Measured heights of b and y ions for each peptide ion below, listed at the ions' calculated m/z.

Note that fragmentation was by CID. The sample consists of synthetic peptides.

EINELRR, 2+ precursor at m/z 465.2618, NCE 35
800.474 <0.02> [y6]
755.405 <0.25> [b6]
687.390 <0.13> [y5]
599.304 <0.02> [b5]
573.347 <0.09> [y4]
486.219 <0.05> [b4]
444.304 <0.21> [y3]
400.741 <1.00> [y6++]
378.206 <0.03> [b6++]
357.177 <0.10> [b3]
344.198 <0.16> [y5++]
287.177 <0.06> [y4++]
243.134 <0.17> [b2]
175.119 <0.24> [y1]

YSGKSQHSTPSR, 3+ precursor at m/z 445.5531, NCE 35
899.433 <0.01> [y8]
684.342 <0.03> [y6]
651.310 <0.04> [b6]
586.294 <0.55> [y11++]
547.283 <0.32> [y5]
542.778 <0.63> [y10++]
537.254 <0.16> [b10++]
488.728 <0.07> [b9++]
460.251 <0.14> [y4]
438.204 <0.44> [b8++]
436.219 <1.00> [b4]
406.704 <0.03> [y7++]
394.688 <0.31> [b7++]
359.204 <0.19> [y3]
342.675 <0.08> [y6++]
326.158 <0.02> [b6++]
251.103 <0.15> [b2]
175.119 <0.04> [y1]

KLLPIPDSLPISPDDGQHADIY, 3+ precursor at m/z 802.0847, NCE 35
1601.879 <0.01> [b15]
1486.852 <0.01> [b14]
1427.644 <0.05> [y13]
1371.825 <0.01> [b13]
1330.591 <0.02> [y12]
1274.772 <0.15> [b12]
1217.507 <0.20> [y11]
1187.740 <0.18> [b11]
1138.576 <0.02> [y21++]
1130.475 <0.31> [y10]
1112.086 <1.00> [b21++]
1074.656 <0.03> [b10]
1055.544 <0.51> [b20++]
1033.422 <0.06> [y9]
998.031 <0.06> [b19++]
977.603 <0.42> [b9]
962.512 <0.04> [b18++]
920.423 <0.28> [y17++]
918.395 <0.09> [y8]
893.983 <0.06> [b17++]
871.897 <0.03> [y16++]
864.519 <0.07> [b8]
814.384 <0.02> [y15++]
801.443 <0.01> [b15++]
777.487 <0.06> [b7]
770.868 <0.10> [y14++]
746.347 <0.11> [y6]
743.929 <0.08> [b14++]
714.326 <0.39> [y13++]
686.416 <0.05> [b13++]
665.799 <0.05> [y12++]
662.460 <0.07> [b6]
637.890 <0.17> [b12++]
618.288 <0.04> [y5]
609.257 <0.23> [y11++]
594.374 <0.10> [b11++]
565.741 <0.37> [y10++]
565.407 <0.37> [b5]
537.832 <0.14> [b10++]
517.215 <0.01> [y9++]
489.305 <0.03> [b9++]
481.229 <0.02> [y4]
452.323 <0.03> [b4]
432.763 <0.03> [b8++]
410.192 <0.01> [y3]
402.188 <0.01> [y7++]
389.247 <0.01> [b7++]
355.270 <0.05> [b3]
295.165 <0.04> [y2]
283.207 <0.01> [b5++]
242.186 <0.01> [b2]

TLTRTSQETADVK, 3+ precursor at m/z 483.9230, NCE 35
1204.580 <0.01> [b11]
1089.553 <0.01> [b10]
1018.516 <0.01> [b9]
978.474 <0.01> [y9]
917.469 <0.01> [b8]
877.426 <0.01> [y8]
790.394 <0.01> [y7]
788.426 <0.01> [b7]
674.857 <0.02> [y12++]
662.336 <0.05> [y6]
660.367 <0.01> [b6]
652.328 <0.01> [b12++]
618.315 <1.00> [y11++]
602.794 <0.11> [b11++]
573.336 <0.01> [b5]
567.791 <0.03> [y10++]
545.280 <0.01> [b10++]
533.293 <0.04> [y5]
509.762 <0.02> [b9++]
489.741 <0.01> [y9++]
472.288 <0.14> [b4]
459.238 <0.02> [b8++]
439.217 <0.01> [y8++]
432.245 <0.02> [y4]
395.701 <0.01> [y7++]
394.717 <0.01> [b7++]
361.208 <0.01> [y3]
331.671 <0.01> [y6++]
330.687 <0.01> [b6++]
316.187 <0.01> [b3]
287.171 <0.01> [b5++]
267.150 <0.01> [y5++]
246.181 <0.13> [y2]
236.648 <0.01> [b4++]
215.139 <0.08> [b2]
181.108 <0.01> [y3++]
147.113 <0.01> [y1]

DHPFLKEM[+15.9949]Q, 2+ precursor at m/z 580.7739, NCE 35
1014.471 <0.05> [b8]
908.455 <1.00> [y7]
867.436 <0.01> [b7]
811.402 <0.06> [y6]
738.393 <0.01> [b6]
664.333 <0.03> [y5]
610.298 <0.03> [b5]
551.249 <0.04> [y4]
523.260 <0.17> [y8++]
507.739 <0.05> [b8++]
497.214 <0.03> [b4]
454.731 <0.15> [y7++]
434.222 <0.01> [b7++]
423.154 <0.01> [y3]
350.146 <0.01> [b3]
294.112 <0.01> [y2]
276.128 <0.01> [y4++]
253.093 <0.49> [b2]
249.111 <0.01> [b4++]

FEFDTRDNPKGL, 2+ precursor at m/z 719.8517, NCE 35
1250.580 <0.02> [b10]
1162.585 <0.14> [y10]
1122.485 <0.04> [b9]
1025.432 <1.00> [b8]
1015.517 <0.13> [y9]
911.389 <0.39> [b7]
900.490 <0.38> [y8]
799.442 <0.05> [y7]
796.362 <0.09> [b6]
654.304 <0.66> [b11++]
646.318 <0.11> [y11++]
643.341 <0.07> [y6]
640.261 <0.10> [b5]
625.794 <0.35> [b10++]
581.796 <0.41> [y10++]
561.746 <0.07> [b9++]
539.214 <0.16> [b4]
528.314 <0.18> [y5]
513.220 <0.04> [b8++]
508.262 <0.03> [y9++]
456.198 <0.02> [b7++]
450.749 <0.12> [y8++]
424.187 <0.04> [b3]
414.271 <0.23> [y4]
400.225 <0.01> [y7++]
322.174 <0.01> [y6++]
317.218 <0.10> [y3]
277.118 <0.28> [b2]

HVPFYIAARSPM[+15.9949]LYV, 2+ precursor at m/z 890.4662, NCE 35
1642.866 <0.01> [y14]
1543.798 <1.00> [y13]
1446.745 <0.01> [y12]
1386.699 <0.01> [b12]
1299.677 <0.04> [y11]
1142.611 <0.08> [b10]
1136.613 <0.04> [y10]
1055.578 <0.08> [b9]
1023.529 <0.09> [y9]
952.492 <0.06> [y8]
881.455 <0.32> [y7]
831.927 <0.40> [b14++]
828.440 <0.09> [b7]
821.937 <0.10> [y14++]
772.403 <0.09> [y13++]
757.403 <0.09> [b6]
750.395 <0.20> [b13++]
725.354 <0.10> [y6]
693.853 <0.02> [b12++]
650.342 <0.02> [y11++]
644.319 <0.06> [b5]
638.322 <0.08> [y5]
541.269 <0.03> [y4]
528.293 <0.02> [b9++]
512.268 <0.01> [y9++]
481.256 <0.01> [b4]
450.242 <0.01> [b8++]
394.234 <0.01> [y3]
334.187 <0.01> [b3]
281.150 <0.01> [y2]

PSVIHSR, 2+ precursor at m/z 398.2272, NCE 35
698.394 <0.52> [y6]
621.336 <0.08> [b6]
611.362 <0.73> [y5]
534.303 <0.22> [b5]
512.294 <1.00> [y4]
349.701 <0.46> [y6++]
311.171 <0.24> [b6++]
306.185 <0.24> [y5++]
284.160 <0.43> [b3]
262.151 <0.35> [y2]
185.092 <0.27> [b2]
175.119 <0.27> [y1]

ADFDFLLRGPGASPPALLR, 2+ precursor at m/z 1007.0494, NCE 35
1838.980 <0.19> [b18]
1827.028 <0.01> [y17]
1725.896 <0.03> [b17]
1679.959 <0.01> [y16]
1612.812 <0.03> [b16]
1541.775 <0.01> [b15]
1444.722 <0.02> [b14]
1417.864 <0.01> [y14]
1347.669 <0.34> [b13]
1304.780 <0.02> [y13]
1260.637 <0.14> [b12]
1191.696 <0.03> [y12]
1189.600 <0.03> [b11]
1132.579 <0.04> [b10]
1035.595 <1.00> [y11]
1035.526 <1.00> [b9]
978.573 <0.72> [y10]
978.504 <0.72> [b8]
971.531 <0.09> [y18++]
919.994 <0.04> [b18++]
881.520 <0.08> [y9]
863.452 <0.04> [b17++]
840.483 <0.07> [y16++]
824.499 <0.07> [y8]
822.403 <0.06> [b7]
806.910 <0.03> [b16++]
771.391 <0.03> [b15++]
753.462 <0.20> [y7]
722.865 <0.01> [b14++]
709.436 <0.13> [y14++]
709.319 <0.13> [b6]
674.338 <0.01> [b13++]
666.430 <0.34> [y6]
652.893 <0.05> [y13++]
596.352 <0.09> [y12++]
596.235 <0.09> [b5]
595.304 <0.01> [b11++]
569.377 <0.04> [y5]
518.301 <0.01> [y11++]
518.267 <0.01> [b9++]
489.790 <0.01> [y10++]
472.324 <0.02> [y4]
449.167 <0.03> [b4]
441.264 <0.01> [y9++]
401.287 <0.02> [y3]
334.140 <0.01> [b3]
288.203 <0.01> [y2]

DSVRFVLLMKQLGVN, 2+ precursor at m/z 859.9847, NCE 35
1417.835 <0.01> [y12]
1317.735 <0.12> [b11]
1261.734 <0.01> [y11]
1189.676 <0.38> [b10]
1061.581 <0.96> [b9]
1015.597 <0.10> [y9]
930.541 <1.00> [b8]
902.513 <0.14> [y8]
817.457 <0.70> [b7]
802.471 <0.41> [y14++]
793.958 <0.88> [b14++]
789.429 <0.28> [y7]
744.424 <0.16> [b13++]
715.913 <0.36> [b12++]
709.421 <0.09> [y12++]
704.373 <0.47> [b6]
659.371 <0.20> [b11++]
658.388 <0.43> [y6]
631.370 <0.09> [y11++]
605.304 <0.05> [b5]
595.342 <0.03> [b10++]
531.294 <0.04> [b9++]
530.293 <0.06> [y5]
508.302 <0.01> [y9++]
458.236 <0.07> [b4]
409.232 <0.01> [b7++]
402.235 <0.02> [y4]

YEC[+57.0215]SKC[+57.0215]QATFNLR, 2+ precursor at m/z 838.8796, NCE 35
1513.689 <0.01> [y12]
1502.640 <0.03> [b12]
1389.556 <0.01> [b11]
1384.646 <0.06> [y11]
1275.513 <0.04> [b10]
1224.615 <0.24> [y10]
1137.583 <0.17> [y9]
1128.445 <0.05> [b9]
1027.397 <0.11> [b8]
1009.488 <1.00> [y8]
956.360 <0.08> [b7]
849.458 <0.21> [y7]
828.302 <0.04> [b6]
757.348 <0.09> [y12++]
751.824 <0.05> [b12++]
721.399 <0.26> [y6]
695.282 <0.01> [b11++]
692.827 <0.85> [y11++]
668.271 <0.06> [b5]
650.362 <0.24> [y5]
638.260 <0.04> [b10++]
612.811 <0.07> [y10++]
569.295 <0.09> [y9++]
549.314 <0.19> [y4]
540.176 <0.03> [b4]
514.202 <0.01> [b8++]
505.248 <0.04> [y8++]
478.684 <0.01> [b7++]
453.144 <0.14> [b3]
425.233 <0.13> [y7++]
402.246 <0.07> [y3]
361.203 <0.01> [y6++]
293.113 <0.06> [b2]
288.203 <0.01> [y2]